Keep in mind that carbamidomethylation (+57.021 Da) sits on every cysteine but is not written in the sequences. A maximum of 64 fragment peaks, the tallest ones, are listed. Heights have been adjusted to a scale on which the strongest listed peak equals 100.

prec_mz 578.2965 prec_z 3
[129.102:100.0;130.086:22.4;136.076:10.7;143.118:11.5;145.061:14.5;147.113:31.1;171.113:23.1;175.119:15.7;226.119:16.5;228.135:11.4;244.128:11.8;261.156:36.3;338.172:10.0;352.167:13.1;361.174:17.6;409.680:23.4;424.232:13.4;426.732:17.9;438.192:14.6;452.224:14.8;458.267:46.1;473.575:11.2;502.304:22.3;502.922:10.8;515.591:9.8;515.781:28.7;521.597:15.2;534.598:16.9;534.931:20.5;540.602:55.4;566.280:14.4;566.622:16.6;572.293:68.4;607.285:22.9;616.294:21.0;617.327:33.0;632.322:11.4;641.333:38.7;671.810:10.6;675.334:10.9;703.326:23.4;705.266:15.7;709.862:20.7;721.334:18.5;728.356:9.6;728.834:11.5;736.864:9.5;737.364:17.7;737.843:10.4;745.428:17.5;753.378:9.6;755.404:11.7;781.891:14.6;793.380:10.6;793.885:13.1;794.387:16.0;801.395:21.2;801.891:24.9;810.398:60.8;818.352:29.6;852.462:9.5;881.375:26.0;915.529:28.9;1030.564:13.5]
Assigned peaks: y1 +K at 147.113, y2 +N at 261.156, y4 +IQ at 502.304, y5 +D at 617.327, y6 +K at 745.428, y8 +GL at 915.529, y8++ at 458.267, y9 +N(+0.98) at 1030.564, y9++ at 515.781, y12++ +GGH at 641.333, y13++ +H at 709.862, y14++ +S at 753.378, y15++ +G at 781.891, y15+++ at 521.597, y16++ +G at 810.398, y16+++ at 540.602, b2 +LG at 171.113, b3 +G at 228.135, b5 +SH at 452.224, b8 +GGH at 703.326, b8++ at 352.167, b9 +N(+0.98) at 818.352, b9++ at 409.680, b10++ +G at 438.192, b13++ +LKD at 616.294, b15++ +IQ at 736.864, b16++ +N at 793.885, y1-H2O at 129.102, y1-NH3 at 130.086, y2-NH3 at 244.128, y12-H2O++ at 632.322, y16-H2O++ at 801.395, y16-NH3++ at 801.891, b13-H2O++ at 607.285, b15-NH3++ at 728.356, a2 at 143.118, a5 at 424.232, a8 at 675.334, p-H2O+++ at 572.293, GS internal at 145.061, b16++ isotope at 794.387
Proposed sequence: LGGSHGGHN(+0.98)GLKDIQNK
Probability correct: 99%
Modified residues: deamidation on N9
Formula: C72H117N25O25
Precursor error: +1.4 ppm
Cleavages seen: 13 of 16
Protein match: Peptidyl-tRNA hydrolase (pth, Q7N5A1)
Protein positions: 108-124
Order taken from the database: G6-H8, I14-Q15

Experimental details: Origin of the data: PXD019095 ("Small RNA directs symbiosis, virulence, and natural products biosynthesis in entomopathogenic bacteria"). The sample is from Photorhabdus laumondii. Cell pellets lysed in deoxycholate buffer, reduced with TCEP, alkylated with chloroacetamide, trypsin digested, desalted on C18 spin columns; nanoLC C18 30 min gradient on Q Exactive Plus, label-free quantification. Digestion protease: trypsin.